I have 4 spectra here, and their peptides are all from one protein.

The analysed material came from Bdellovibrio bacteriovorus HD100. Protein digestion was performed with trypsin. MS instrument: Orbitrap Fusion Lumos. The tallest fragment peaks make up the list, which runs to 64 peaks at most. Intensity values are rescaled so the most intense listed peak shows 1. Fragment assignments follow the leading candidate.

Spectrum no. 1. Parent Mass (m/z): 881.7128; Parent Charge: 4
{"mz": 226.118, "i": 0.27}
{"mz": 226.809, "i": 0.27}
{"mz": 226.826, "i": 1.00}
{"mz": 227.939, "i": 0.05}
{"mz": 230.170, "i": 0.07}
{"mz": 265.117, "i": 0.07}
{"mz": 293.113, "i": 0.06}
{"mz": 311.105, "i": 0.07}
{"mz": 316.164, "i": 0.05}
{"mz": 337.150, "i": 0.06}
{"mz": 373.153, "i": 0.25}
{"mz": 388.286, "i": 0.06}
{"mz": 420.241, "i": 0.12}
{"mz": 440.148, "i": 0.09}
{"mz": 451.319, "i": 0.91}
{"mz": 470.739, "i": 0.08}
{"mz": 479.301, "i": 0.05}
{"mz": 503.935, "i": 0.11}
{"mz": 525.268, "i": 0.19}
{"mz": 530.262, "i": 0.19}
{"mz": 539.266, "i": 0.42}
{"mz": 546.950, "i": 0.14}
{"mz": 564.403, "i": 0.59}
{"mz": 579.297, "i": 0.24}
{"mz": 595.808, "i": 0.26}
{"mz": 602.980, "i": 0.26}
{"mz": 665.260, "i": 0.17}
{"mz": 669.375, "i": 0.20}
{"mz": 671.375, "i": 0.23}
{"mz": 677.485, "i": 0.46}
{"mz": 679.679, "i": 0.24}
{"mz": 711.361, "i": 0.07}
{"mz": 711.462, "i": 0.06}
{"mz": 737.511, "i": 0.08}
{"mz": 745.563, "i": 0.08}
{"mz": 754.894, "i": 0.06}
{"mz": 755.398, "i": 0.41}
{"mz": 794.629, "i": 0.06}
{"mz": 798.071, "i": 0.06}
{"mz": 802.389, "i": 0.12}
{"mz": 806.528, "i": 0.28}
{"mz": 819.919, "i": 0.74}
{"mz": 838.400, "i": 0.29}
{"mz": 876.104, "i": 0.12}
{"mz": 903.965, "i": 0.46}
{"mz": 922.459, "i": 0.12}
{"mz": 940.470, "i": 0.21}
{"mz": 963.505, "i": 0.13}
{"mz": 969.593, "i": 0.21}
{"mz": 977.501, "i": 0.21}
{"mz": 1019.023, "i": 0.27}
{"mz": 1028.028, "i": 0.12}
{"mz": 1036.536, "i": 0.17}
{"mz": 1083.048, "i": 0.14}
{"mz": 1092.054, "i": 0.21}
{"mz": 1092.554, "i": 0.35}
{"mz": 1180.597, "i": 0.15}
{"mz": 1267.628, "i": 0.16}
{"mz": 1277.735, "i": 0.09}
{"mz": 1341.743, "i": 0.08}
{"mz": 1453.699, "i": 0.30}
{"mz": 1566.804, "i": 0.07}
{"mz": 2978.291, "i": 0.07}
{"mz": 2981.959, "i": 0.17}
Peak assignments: 451.319 = y1 +K[TMTpro], 564.403 = y2 +I, 677.485 = y3 +L, 806.528 = y4 +E, 969.593 = y5 +Y, 1341.743 = y8 +PQM[Oxidation], 671.375 = y8++, 737.511 = b1 +[TMTpro]-K[TMTpro], 479.301 = b3++ +YG, 669.375 = b6++ +HNE, 755.398 = b8++ +GD, 503.935 = b8+++, 819.919 = b9++ +E, 546.950 = b9+++, 579.297 = b10+++ +P, 903.965 = b11++ +A, 602.980 = b11+++, 977.501 = b12++ +F, 1028.028 = b13++ +T, 1092.054 = b14++ +Q, 1277.735 = y8-CH4SO, 1019.023 = b13-H2O++, 1083.048 = b14-H2O++, 226.118 = internal QP, 265.117 = internal YE-CO, 293.113 = internal YE, 311.105 = internal M[Oxidation]Y, 316.164 = internal PAF, 373.153 = internal PQM[Oxidation], 440.148 = internal M[Oxidation]YE, 665.260 = internal PQM[Oxidation]YE, 1092.554 = b14++ iso1
Proposed peptide: [TMTpro]-K[TMTpro]YGHNEGDEPAFTQPQM[Oxidation]YELIK[TMTpro]
Assignment confidence: 0.99

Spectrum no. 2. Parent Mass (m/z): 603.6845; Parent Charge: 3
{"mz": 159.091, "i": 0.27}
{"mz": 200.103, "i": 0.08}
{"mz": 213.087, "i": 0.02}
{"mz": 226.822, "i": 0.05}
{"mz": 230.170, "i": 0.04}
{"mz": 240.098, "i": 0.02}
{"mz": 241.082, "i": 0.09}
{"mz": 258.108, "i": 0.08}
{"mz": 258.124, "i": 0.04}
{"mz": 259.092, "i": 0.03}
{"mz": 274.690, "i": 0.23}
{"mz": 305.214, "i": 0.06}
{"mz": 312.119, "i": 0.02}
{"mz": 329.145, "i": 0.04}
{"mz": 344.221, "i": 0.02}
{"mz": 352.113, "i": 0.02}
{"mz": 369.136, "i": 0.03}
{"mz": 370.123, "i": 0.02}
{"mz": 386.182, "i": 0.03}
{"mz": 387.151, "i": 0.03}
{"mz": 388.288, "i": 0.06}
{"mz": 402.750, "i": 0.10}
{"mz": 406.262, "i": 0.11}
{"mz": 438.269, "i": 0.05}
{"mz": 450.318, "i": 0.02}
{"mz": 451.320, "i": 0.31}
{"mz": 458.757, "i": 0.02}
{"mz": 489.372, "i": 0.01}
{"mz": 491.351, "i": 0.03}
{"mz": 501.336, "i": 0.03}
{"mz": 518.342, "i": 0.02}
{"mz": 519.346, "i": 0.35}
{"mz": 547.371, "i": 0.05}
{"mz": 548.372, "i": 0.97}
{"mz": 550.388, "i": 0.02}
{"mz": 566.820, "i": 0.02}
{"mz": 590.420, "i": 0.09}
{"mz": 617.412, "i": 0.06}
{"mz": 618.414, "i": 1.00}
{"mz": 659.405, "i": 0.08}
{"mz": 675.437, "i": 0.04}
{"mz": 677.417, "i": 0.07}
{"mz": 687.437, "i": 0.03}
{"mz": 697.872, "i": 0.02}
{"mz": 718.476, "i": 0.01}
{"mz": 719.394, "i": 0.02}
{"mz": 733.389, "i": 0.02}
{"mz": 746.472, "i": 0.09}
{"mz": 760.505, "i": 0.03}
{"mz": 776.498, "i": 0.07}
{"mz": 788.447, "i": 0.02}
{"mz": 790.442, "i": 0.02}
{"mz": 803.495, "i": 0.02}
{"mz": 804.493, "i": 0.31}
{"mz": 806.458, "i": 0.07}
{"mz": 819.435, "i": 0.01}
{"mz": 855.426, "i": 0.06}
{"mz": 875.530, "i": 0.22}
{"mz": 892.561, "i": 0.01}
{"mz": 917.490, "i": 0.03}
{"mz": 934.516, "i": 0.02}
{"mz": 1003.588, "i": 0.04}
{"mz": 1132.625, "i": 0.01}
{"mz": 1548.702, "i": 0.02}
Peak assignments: 451.320 = y1 +K[TMTpro], 548.372 = y2 +P, 274.690 = y2++, 677.417 = y3 +E, 806.458 = y4 +E, 934.516 = y5 +Q, 406.262 = b1 +[TMTpro]-T, 519.346 = b2 +L, 618.414 = b3 +V, 804.493 = b4 +W, 875.530 = b5 +A, 1003.588 = b6 +Q, 1132.625 = b7 +E, 659.405 = y3-H2O, 788.447 = y4-H2O, 917.490 = y5-NH3, 458.757 = y5-H2O++, 501.336 = b2-H2O, 491.351 = a2, 590.420 = a3, 776.498 = a4, 200.103 = internal AQ, 240.098 = internal QE-H2O, 241.082 = internal EE-H2O, 258.108 = internal QE, 258.124 = internal WA, 259.092 = internal EE, 329.145 = internal AQE, 386.182 = internal WAQ, 387.151 = internal QEE, 159.091 = immonium W, 305.214 = tag ion
Proposed peptide: [TMTpro]-TLVWAQEEPK[TMTpro]
Assignment confidence: 0.99

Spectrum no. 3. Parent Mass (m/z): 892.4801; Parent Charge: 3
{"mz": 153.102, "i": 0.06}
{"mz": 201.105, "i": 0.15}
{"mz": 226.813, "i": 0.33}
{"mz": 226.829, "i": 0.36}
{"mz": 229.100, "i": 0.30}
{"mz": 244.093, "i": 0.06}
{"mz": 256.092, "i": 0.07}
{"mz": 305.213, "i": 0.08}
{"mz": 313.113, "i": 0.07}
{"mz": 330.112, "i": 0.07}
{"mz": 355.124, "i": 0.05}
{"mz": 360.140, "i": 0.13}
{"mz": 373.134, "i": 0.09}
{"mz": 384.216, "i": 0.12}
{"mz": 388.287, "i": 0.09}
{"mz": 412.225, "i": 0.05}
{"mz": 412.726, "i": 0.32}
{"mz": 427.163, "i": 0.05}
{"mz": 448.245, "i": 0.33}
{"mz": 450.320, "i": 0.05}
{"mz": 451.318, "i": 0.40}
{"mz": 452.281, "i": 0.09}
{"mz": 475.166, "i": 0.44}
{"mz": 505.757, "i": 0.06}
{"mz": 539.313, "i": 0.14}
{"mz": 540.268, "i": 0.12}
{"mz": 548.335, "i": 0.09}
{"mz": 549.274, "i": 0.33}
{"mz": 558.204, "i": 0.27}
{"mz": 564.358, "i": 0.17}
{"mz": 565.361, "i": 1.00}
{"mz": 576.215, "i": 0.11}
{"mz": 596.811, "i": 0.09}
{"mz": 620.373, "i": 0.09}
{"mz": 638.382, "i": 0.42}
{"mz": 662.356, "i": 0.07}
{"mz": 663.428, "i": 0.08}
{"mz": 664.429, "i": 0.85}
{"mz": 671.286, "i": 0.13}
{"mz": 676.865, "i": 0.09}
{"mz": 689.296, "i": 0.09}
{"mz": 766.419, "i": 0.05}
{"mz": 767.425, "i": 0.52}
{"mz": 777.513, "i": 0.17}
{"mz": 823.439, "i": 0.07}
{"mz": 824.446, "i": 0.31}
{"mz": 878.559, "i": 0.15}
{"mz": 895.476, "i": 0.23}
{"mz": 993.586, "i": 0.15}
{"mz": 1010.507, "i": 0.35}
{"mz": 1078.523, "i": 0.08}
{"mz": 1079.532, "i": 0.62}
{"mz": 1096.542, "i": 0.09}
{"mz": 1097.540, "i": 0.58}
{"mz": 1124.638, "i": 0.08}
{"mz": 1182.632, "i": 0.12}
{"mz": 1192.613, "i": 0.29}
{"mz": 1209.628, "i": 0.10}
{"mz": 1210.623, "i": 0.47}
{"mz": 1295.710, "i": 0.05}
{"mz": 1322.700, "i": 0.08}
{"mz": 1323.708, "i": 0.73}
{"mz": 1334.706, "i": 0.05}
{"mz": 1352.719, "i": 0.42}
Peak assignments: 451.318 = y1 +K[TMTpro], 565.361 = y2 +N, 664.429 = y3 +V, 777.513 = y4 +L, 878.559 = y5 +T, 993.586 = y6 +D, 1352.719 = y9 +PMM, 676.865 = y9++, 452.281 = b1 +[TMTpro]-F, 539.313 = b2 +S, 638.382 = b3 +V, 767.425 = b4 +E, 824.446 = b5 +G, 895.476 = b6 +A, 1010.507 = b7 +D, 1097.540 = b8 +S, 1210.623 = b9 +I, 1323.708 = b10 +L, 548.335 = y2-NH3, 1334.706 = y9-H2O, 620.373 = b3-H2O, 1079.532 = b8-H2O, 1192.613 = b9-H2O, 1182.632 = a9, 1295.710 = a10, 201.105 = internal PM-CO, 229.100 = internal PM, 244.093 = internal GAD, 360.140 = internal PMM, 373.134 = internal EGAD, 475.166 = internal PMMD, 576.215 = internal PMMDT, 689.296 = internal PMMDTL, 305.213 = tag ion
Proposed peptide: [TMTpro]-FSVEGADSILPMMDTLVNK[TMTpro]
Assignment confidence: 0.99

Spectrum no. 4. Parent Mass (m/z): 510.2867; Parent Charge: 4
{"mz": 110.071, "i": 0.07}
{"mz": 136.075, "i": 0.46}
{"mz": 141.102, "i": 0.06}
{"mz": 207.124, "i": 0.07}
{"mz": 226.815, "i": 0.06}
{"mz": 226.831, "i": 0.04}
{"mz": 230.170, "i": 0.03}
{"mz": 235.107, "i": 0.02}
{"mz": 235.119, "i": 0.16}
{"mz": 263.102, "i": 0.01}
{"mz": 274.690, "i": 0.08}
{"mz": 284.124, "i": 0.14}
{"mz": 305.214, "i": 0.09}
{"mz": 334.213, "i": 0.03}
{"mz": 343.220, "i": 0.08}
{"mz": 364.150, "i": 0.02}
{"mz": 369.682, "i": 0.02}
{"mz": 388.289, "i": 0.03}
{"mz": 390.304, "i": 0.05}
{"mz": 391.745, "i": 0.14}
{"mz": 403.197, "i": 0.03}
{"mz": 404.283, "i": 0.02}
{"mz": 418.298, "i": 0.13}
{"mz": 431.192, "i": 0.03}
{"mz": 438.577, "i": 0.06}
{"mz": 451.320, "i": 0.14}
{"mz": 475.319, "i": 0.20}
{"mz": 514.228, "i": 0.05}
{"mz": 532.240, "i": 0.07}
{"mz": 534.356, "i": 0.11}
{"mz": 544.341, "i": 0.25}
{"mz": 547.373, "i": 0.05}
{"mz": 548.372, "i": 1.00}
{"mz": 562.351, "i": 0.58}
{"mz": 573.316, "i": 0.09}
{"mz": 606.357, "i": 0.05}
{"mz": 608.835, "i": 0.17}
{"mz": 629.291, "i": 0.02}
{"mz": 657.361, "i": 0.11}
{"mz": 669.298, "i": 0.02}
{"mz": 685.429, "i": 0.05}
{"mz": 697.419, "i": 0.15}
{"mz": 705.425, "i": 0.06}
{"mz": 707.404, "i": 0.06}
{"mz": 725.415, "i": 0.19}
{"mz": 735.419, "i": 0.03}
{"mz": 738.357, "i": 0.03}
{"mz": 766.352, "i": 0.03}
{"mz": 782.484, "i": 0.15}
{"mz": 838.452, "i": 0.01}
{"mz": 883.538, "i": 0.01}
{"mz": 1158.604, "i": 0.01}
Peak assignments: 451.320 = y1 +K[TMTpro], 548.372 = y2 +P, 274.690 = y2++, 685.429 = y3 +H, 343.220 = y3++, 782.484 = y4 +P, 391.745 = y4++, 883.538 = y5 +T, 573.316 = y7++ +DF, 608.835 = y8++ +A, 657.361 = y9++ +P, 438.577 = y9+++, 418.298 = b1 +[TMTpro]-I, 475.319 = b2 +G, 562.351 = b3 +S, 725.415 = b4 +Y, 544.341 = b3-H2O, 707.404 = b4-H2O, 390.304 = a1, 534.356 = a3, 697.419 = a4, 207.124 = internal PH-CO, 235.107 = internal DF-CO, 235.119 = internal PH, 263.102 = internal DF, 284.124 = internal PAD, 364.150 = internal DFT, 431.192 = internal PADF, 532.240 = internal PADFT, 629.291 = internal PADFTP, 110.071 = immonium H, 136.075 = immonium Y, 305.214 = tag ion
Proposed peptide: [TMTpro]-IGSYPADFTPHPK[TMTpro]
Assignment confidence: 0.99

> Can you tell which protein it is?
oxoglutarate dehydrogenase (succinyl-transferring) (sucA, Q6MJP2).

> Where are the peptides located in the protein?
FSVEGADSILPMMDTLVNK (187-205), KYGHNEGDEPAFTQPQMYELIK (420-441), IGSYPADFTPHPK (530-542), TLVWAQEEPK (834-843).

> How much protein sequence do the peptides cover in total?
7% of the protein: 64 of 901 residues.